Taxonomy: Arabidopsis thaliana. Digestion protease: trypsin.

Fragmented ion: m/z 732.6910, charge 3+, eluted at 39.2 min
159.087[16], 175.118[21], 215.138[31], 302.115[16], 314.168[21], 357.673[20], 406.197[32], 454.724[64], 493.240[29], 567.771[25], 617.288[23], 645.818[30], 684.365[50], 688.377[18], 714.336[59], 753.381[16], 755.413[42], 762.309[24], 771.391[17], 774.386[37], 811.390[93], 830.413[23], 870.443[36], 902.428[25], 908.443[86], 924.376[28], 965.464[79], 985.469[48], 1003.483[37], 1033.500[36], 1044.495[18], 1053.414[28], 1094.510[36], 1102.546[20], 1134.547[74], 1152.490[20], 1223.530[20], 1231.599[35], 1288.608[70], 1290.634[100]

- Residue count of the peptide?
  20 residues in total.

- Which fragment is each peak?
    811.390 y7
  908.443 y8
  965.464 y9
  1288.608 b12
  454.724 y8(2+)
  714.336 y6
  684.365 b6
  985.469 b9-H2O
  1003.483 b9
  1094.510 y10
  1231.599 b11
  406.197 y7(2+)
  493.240 b9-H2O(2+)
  902.428 b8
  617.288 y5
  830.413 b16-NH3(2+)
  175.118 y1
  1102.546 b10
  357.673 y6(2+)
  771.391 b7
  753.381 b7-H2O

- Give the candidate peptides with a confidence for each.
  RGEEVISMTVEGPPPPEESR (high, 99%)

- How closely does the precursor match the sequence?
  The m/z calculates to 732.6916, so the error is -0.8 ppm.

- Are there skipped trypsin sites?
  1: after R1.

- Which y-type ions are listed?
  y1, y5, y6, y7, y8, y9 and y10.

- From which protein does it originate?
  Small nuclear ribonucleoprotein-associated protein (At4g20440, A0A384KCA8), residues 75 to 94; number of other genes with the same peptide: 4.